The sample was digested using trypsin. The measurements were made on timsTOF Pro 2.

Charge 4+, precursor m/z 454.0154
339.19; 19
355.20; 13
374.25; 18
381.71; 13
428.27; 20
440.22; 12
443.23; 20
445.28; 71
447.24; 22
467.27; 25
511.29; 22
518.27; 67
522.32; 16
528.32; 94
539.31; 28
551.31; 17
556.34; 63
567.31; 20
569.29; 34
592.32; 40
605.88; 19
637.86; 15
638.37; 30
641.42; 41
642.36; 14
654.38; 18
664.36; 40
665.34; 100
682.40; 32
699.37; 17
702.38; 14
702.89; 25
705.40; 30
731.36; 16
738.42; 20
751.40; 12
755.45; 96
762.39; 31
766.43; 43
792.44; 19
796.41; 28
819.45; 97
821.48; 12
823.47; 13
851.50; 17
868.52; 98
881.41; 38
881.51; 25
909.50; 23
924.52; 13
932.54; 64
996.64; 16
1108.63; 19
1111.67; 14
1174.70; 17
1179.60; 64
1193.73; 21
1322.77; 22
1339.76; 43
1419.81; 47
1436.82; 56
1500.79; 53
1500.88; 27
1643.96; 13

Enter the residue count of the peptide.
It has 16 residues.

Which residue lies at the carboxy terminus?
Arginine [R].

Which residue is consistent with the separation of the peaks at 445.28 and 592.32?
Observed 147.04, residue mass 147.04, matched to methionine (M) with oxidation.

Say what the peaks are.
* 374.25 = y3+
* 445.28 = y4+
* 528.32 = y5-CH4SO+
* 539.31 = b5+
* 569.29 = PEVDK internal
* 592.32 = y5+
* 637.86 = y11++
* 638.37 = b6+
* 702.38 = y12++
* 705.40 = y6+
* 755.45 = y7-CH4SO+
* 819.45 = y7+
* 881.51 = b8+
* 932.54 = y8+
* 1108.63 = b10+
* 1339.76 = y12-CH4SO+
* 1436.82 = y13-CH4SO+
* 1500.79 = y13+

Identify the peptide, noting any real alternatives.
{"ALKPEVDKLNIM[Oxidation]AAKR": "99%"}